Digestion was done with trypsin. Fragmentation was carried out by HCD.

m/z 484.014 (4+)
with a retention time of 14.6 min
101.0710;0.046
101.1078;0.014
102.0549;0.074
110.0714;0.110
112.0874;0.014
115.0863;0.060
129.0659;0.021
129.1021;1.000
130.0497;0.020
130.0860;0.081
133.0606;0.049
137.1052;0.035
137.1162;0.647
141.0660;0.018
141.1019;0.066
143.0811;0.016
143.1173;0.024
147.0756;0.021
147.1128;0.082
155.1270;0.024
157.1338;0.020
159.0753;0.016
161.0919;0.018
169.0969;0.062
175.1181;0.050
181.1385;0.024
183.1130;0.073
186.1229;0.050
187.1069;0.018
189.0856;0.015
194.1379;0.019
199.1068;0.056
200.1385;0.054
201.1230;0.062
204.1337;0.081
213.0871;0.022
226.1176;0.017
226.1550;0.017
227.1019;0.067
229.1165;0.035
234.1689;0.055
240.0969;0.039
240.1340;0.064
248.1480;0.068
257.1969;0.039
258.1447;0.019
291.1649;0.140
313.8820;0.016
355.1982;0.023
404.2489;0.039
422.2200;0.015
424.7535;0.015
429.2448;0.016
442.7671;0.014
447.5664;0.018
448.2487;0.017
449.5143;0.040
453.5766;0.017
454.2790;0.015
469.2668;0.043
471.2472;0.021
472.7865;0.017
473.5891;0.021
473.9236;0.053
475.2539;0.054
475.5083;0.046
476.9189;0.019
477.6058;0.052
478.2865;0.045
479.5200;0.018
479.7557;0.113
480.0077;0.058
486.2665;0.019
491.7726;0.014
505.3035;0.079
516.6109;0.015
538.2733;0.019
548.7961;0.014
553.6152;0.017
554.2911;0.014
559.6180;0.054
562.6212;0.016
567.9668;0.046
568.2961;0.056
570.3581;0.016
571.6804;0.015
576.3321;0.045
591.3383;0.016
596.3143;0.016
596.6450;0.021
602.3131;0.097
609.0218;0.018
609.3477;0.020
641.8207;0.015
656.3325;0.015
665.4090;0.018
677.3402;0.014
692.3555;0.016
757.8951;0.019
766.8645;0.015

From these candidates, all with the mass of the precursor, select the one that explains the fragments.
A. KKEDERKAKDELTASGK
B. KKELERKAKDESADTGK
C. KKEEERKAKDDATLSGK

C

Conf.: near certain
Peak labels:
mz,ion
129.1021,b2++
291.1649,y3
479.7557,p-NH3++++
602.3131,y16+++
147.1128,y1
130.0860,y1-NH3
204.1337,y2
505.3035,y5
102.0549,imm E
480.0077,p-NH3++++ isotope
559.6180,y15+++
186.1229,y2-H2O
576.3321,y6
404.2489,y4
257.1969,b2
596.6450,b16+++ isotope
473.5891,y13+++
258.1447,b4++
476.9189,b12+++
187.1069,y2-NH3
596.3143,b16+++
516.6109,y14+++
112.0874,imm R-NH3
101.1078,a1
491.7726,b8-NH3++